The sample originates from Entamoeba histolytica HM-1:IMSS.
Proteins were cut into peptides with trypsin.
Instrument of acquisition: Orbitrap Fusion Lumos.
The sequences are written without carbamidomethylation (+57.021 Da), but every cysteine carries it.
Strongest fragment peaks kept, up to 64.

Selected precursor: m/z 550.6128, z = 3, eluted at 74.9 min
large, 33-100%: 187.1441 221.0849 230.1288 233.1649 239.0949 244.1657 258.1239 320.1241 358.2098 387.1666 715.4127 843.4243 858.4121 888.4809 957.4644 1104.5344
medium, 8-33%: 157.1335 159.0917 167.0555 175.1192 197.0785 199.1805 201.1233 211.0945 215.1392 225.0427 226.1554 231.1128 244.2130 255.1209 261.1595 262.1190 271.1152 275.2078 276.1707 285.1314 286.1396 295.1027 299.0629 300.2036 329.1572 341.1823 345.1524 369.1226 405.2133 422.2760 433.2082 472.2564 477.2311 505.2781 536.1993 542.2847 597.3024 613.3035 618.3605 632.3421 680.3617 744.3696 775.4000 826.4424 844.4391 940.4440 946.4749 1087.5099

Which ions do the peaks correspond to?
a2 (233.1649), b2 (261.1595), y2 (275.2078), GDI internal (286.1396), FGD internal (320.1241), a4 (405.2133), y3 (422.2760), b4 (433.2082), NYEE internal (536.1993), y5 (680.3617), y6 (843.4243), y7-NH3 (940.4440), y7 (957.4644), y8-NH3 (1087.5099), y8 (1104.5344)

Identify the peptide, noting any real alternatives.
LFGDIFNYEEFKK
Chance of being right: 99%

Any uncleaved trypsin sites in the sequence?
The enzyme failed to cut after K12, giving a count of 1.

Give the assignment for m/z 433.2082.
The ion at m/z 433.2082 is b4, corresponding to the first 4 residues (LFGD), charge 1+.